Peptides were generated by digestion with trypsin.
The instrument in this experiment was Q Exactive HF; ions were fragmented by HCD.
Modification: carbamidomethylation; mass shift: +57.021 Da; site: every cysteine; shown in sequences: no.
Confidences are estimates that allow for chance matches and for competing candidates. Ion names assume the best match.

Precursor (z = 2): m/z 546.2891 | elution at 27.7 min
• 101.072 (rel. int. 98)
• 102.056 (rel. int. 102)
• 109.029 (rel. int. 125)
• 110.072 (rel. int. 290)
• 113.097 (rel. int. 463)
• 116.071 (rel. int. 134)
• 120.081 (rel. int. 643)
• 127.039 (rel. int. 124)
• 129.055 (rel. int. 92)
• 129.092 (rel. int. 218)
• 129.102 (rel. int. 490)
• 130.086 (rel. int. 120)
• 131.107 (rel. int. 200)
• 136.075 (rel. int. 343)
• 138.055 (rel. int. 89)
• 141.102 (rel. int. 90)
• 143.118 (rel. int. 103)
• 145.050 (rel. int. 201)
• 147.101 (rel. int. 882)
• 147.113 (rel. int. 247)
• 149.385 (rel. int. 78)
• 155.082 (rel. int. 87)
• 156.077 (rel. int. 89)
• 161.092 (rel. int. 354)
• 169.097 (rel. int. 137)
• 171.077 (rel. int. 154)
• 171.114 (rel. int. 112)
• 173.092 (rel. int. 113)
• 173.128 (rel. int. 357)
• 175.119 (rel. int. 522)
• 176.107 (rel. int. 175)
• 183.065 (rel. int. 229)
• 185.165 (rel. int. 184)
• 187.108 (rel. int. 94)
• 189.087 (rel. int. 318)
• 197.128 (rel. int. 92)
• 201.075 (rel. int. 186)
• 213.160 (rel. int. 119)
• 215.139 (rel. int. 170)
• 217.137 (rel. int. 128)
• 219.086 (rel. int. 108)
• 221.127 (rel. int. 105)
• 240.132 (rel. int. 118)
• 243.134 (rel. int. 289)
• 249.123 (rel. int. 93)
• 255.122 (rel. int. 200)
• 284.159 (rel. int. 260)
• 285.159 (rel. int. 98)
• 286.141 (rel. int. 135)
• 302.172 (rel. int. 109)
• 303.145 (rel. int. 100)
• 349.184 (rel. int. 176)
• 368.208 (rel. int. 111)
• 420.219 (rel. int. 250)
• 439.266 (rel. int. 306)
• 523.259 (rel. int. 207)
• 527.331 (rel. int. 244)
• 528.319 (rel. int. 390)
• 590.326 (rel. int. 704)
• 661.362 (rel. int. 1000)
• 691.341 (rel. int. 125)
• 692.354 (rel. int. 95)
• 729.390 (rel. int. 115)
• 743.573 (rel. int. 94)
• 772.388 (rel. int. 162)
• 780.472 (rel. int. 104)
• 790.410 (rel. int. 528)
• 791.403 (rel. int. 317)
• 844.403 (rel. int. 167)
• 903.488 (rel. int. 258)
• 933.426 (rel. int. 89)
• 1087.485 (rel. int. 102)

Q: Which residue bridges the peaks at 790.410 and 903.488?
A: The peaks are 113.078 apart, matching leucine or isoleucine (L/I) with residue mass 113.084.

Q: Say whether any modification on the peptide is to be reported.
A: No modifications to list.

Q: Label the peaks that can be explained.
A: 102.056 = E immonium, 161.092 = a(2)+, 171.077 = b(2)-H2O+, 175.119 = y(1)+, 189.087 = b(2)+, 284.159 = b(3)-H2O+, 302.172 = b(3)+, 349.184 = y(3)+, 420.219 = y(4)+, 590.326 = y(6)+, 661.362 = y(7)+, 772.388 = y(8)-H2O+, 790.410 = y(8)+, 903.488 = y(9)+

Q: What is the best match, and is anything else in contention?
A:
#1 TSLEAGLASSR 0.99